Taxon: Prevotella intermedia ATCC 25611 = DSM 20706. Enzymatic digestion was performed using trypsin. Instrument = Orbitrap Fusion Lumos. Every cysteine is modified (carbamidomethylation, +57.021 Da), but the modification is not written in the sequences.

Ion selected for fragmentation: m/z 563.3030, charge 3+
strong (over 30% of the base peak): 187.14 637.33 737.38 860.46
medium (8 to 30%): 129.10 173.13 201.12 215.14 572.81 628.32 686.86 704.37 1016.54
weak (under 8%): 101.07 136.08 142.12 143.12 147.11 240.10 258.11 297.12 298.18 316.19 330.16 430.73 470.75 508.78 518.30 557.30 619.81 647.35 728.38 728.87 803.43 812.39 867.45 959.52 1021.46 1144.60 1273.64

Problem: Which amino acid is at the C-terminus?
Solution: Lysine (K)

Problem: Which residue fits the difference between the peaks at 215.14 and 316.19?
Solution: Peak-to-peak difference 101.05; matches threonine (T), residue mass 101.05.

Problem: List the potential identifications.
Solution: TITVEQGVGVGETNRK
Conf.: 0.99
Competing matches: n/a

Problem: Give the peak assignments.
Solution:
101.07 immonium Q
129.10 y1-H2O
147.11 y1
173.13 int. TV-CO
187.14 a2
201.12 int. TV
215.14 b2
240.10 int. EQ-H2O
258.11 int. EQ
298.18 b3-H2O
316.19 b3
330.16 int. TVE
430.73 y8^2
508.78 y10^2
518.30 y4
557.30 parent-H2O^3
572.81 y11^2
628.32 y12-H2O^2
637.33 y12^2
647.35 y5
686.86 y13^2
704.37 y6
728.38 y14-H2O^2
728.87 y14-NH3^2
737.38 y14^2
803.43 y7
860.46 y8
867.45 b9-H2O
959.52 y9
1016.54 y10
1144.60 y11
1273.64 y12

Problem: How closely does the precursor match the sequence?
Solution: Theoretical m/z = 563.3040, thus error = -1.7 ppm.

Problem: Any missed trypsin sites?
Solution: 1, after R15.